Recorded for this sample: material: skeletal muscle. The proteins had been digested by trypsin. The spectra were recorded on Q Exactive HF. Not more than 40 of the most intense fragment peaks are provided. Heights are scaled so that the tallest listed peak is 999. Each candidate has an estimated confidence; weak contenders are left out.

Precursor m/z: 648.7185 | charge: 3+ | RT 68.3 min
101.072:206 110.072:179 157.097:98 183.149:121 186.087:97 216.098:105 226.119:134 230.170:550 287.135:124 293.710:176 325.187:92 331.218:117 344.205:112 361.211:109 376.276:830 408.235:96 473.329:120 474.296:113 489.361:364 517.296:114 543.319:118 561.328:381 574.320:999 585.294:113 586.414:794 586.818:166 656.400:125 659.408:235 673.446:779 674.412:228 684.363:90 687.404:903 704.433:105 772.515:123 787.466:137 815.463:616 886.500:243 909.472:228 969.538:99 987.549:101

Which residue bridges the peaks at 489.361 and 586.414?
The step is 97.053; proline (P) has residue mass 97.053 and matches it.

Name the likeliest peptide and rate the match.
[+229.1629]-TWGLQATNAVSPLK[+229.1629]
How sure: firm

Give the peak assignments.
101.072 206 Imm-Q
110.072 179 ?
157.097 98 ?
183.149 121 ?
186.087 97 internal NA
216.098 105 internal TN
226.119 134 ?
230.170 550 cleaved tag
287.135 124 internal ATN
293.710 176 y3++
325.187 92 ?
331.218 117 b1
344.205 112 ?
361.211 109 ?
376.276 830 y1
408.235 96 ?
473.329 120 ?
474.296 113 ?
489.361 364 y2
517.296 114 b2
543.319 118 ?
561.328 381 ?
574.320 999 b3
585.294 113 ?
586.414 794 y3
586.818 166 ?
656.400 125 ?
659.408 235 a4
673.446 779 y4
674.412 228 ?
684.363 90 ?
687.404 903 b4
704.433 105 ?
772.515 123 y5
787.466 137 a5
815.463 616 b5
886.500 243 b6
909.472 228 ?
969.538 99 b7-H2O
987.549 101 b7

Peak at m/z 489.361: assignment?
m/z 489.361: y2, the last 2 residues (LK), charge 1+.

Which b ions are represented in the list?
b1, b2, b3, b4, b5, b6 and b7.

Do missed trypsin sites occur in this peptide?
Missed cleavages: none.

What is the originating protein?
Ubiquinone biosynthesis monooxygenase COQ6, mitochondrial (Coq6, Q8R1S0), residues 454 to 467.